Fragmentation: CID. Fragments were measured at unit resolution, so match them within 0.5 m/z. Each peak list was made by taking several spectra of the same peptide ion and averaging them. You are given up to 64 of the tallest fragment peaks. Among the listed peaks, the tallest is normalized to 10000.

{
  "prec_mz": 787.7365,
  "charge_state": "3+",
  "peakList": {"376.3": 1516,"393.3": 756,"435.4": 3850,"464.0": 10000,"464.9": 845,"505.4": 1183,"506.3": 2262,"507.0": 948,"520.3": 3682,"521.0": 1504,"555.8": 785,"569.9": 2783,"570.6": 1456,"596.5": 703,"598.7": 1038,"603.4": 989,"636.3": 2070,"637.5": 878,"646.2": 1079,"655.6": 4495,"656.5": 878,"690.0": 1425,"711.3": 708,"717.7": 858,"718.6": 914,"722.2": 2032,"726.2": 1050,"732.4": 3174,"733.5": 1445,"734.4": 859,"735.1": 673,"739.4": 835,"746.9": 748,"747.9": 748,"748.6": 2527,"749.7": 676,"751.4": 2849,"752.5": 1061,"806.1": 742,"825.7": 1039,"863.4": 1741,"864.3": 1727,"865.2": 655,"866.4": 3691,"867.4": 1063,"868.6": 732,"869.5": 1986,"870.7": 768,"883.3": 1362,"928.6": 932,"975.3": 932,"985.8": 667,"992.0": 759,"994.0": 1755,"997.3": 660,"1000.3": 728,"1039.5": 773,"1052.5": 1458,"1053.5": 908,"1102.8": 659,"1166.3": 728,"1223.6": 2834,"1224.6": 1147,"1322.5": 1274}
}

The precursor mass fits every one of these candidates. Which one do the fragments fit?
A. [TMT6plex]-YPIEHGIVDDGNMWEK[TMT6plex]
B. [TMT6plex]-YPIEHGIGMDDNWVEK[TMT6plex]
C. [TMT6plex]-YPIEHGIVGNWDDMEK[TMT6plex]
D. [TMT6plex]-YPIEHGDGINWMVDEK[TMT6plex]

Select C ([TMT6plex]-YPIEHGIVGNWDDMEK[TMT6plex]). Matched b and y ions stand at 17 for A, 15 for B, 27 for C and 13 for D.

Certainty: almost certain, 99%
Ions assigned:
- y1, 376.3
- b1, 393.3
- b5++, 435.4
- b6++, 464.0
- y2, 505.4
- b7++, 520.3
- b8++, 569.9
- b9++, 598.7
- b3 or y8-H2O++, 603.4
- y3, 636.3
- y3 13C, 637.5
- b10++, 655.6
- y10++, 718.6
- b4, 732.4
- b4 13C, 733.5
- b11-H2O++, 739.4
- y11++, 746.9
- b11++, 748.6
- y4, 751.4
- y4 13C, 752.5
- b12++, 806.1
- b13++, 863.4
- y5, 866.4
- y5 13C, 867.4
- b5, 869.5
- b5 13C, 870.7
- b15++, 994.0
- b7, 1039.5
- y6, 1052.5
- y6 13C, 1053.5
- y8, 1223.6
- y8 13C, 1224.6
- y9, 1322.5